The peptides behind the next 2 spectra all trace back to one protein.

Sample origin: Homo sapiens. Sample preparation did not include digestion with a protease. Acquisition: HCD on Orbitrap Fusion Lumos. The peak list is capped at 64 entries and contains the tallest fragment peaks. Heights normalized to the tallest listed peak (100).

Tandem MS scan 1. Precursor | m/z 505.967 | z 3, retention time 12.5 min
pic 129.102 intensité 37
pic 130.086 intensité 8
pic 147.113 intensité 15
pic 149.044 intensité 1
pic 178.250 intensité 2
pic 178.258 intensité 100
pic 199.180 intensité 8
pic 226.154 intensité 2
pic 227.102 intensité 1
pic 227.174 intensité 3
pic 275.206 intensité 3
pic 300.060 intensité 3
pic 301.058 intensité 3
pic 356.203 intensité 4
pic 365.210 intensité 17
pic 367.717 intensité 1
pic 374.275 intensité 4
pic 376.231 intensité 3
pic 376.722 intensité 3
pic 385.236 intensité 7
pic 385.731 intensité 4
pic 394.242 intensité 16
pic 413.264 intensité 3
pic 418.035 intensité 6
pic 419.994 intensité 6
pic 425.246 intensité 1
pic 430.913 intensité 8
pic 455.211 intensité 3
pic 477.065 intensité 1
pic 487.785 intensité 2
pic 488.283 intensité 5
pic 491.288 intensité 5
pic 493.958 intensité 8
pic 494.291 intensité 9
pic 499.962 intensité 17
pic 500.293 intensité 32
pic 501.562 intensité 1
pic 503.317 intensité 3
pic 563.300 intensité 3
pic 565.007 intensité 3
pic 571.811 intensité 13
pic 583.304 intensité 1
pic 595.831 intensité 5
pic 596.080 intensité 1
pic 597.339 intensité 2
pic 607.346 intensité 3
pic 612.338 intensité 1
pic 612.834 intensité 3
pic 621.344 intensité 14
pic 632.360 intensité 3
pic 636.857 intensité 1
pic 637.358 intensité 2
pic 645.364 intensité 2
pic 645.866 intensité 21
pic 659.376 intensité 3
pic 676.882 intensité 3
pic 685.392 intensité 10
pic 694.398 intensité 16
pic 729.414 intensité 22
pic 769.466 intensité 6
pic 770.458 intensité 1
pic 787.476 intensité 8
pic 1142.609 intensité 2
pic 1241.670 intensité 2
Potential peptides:
  KVRKSSTPEEVKK (0.99)
Peak annotations:
y1-H2O: 129.102
y1-NH3: 130.086
y1: 147.113
internal-PE: 227.102
y2: 275.206
y6-H2O 2+: 356.203
y6 2+: 365.210
y3: 374.275
b7-H2O 2+: 385.236
b7-NH3 2+: 385.731
b7 2+: 394.242
internal-PEEV: 455.211
p-H2O 3+: 499.962
p-NH3 3+: 500.293
y4: 503.317
b10-NH3 2+: 563.300
b10 2+: 571.811
internal-PEEVK: 583.304
b11-H2O 2+: 612.338
b11-NH3 2+: 612.834
b11 2+: 621.344
y5: 632.360
b12-NH3 2+: 676.882
b12 2+: 685.392
y12 2+: 694.398
y6: 729.414
b7-H2O: 769.466
b7: 787.476
b10: 1142.609
b11: 1241.670

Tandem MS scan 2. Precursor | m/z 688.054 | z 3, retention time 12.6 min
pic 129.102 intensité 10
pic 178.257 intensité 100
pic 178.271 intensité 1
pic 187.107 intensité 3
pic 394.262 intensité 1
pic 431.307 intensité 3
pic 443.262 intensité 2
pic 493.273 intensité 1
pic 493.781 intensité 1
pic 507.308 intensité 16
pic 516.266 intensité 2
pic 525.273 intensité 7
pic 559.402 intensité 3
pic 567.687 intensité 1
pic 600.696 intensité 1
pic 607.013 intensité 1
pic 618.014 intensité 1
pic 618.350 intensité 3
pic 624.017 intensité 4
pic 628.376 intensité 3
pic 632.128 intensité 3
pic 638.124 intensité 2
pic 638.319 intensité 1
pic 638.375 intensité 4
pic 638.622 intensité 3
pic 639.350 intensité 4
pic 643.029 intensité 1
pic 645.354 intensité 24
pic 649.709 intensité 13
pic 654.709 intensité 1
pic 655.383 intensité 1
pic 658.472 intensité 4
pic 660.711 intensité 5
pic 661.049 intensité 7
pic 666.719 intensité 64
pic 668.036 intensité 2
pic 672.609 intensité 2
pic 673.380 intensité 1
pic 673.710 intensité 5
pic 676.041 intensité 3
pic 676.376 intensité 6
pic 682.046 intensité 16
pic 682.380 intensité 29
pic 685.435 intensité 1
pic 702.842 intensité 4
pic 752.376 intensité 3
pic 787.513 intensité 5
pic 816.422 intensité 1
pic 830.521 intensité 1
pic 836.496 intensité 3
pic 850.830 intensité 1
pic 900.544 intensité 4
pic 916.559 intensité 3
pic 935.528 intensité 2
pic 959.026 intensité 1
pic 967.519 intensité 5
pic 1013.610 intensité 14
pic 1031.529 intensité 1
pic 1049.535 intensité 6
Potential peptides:
  DM[Oxidation]KVRKSSTPEEVKKRK (0.99)
Peak annotations:
y1-H2O: 129.102
y6 2+: 394.262
y3: 431.307
y8 2+: 507.308
b9-H2O 2+: 516.266
b9 2+: 525.273
y4: 559.402
y15 3+: 600.696
b11 2+: 638.319
y16 3+: 649.709
y5: 658.472
p-CH4SO 3+: 666.719
p-H2O 3+: 682.046
p-NH3 3+: 682.380
b12 2+: 702.842
b13 2+: 752.376
y6: 787.513
b14 2+: 816.422
y14 2+: 836.496
y15 2+: 900.544
y7: 916.559
y8: 1013.610
b9-H2O: 1031.529
b9: 1049.535

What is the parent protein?
Cofilin-1 (CFL1, P23528).

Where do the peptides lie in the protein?
DMKVRKSSTPEEVKKRK (17-33), KVRKSSTPEEVKK (19-31).

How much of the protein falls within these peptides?
Sequence coverage is 10% (17 of 166 residues).